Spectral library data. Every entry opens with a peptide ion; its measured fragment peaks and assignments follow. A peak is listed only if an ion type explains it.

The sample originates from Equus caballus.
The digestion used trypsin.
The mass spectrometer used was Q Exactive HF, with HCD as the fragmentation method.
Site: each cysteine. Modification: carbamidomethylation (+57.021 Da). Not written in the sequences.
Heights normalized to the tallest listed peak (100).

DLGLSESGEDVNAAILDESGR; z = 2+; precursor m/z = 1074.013
175.119 24 y1
201.124 36 a2
229.118 40 b2
232.141 15 y2
258.145 17 a3
285.156 18 internal VNA
286.140 94 b3
319.173 25 y3
399.225 21 b4
448.215 48 y4
563.239 55 y5
676.326 100 y6
789.413 51 y7
860.450 47 y8
931.480 40 y9
1045.525 76 y10
1144.596 32 y11
1259.620 50 y12
1388.662 22 y13
1445.681 48 y14
1532.710 48 y15
1661.751 16 y16
1748.790 40 y17
Reliability: secure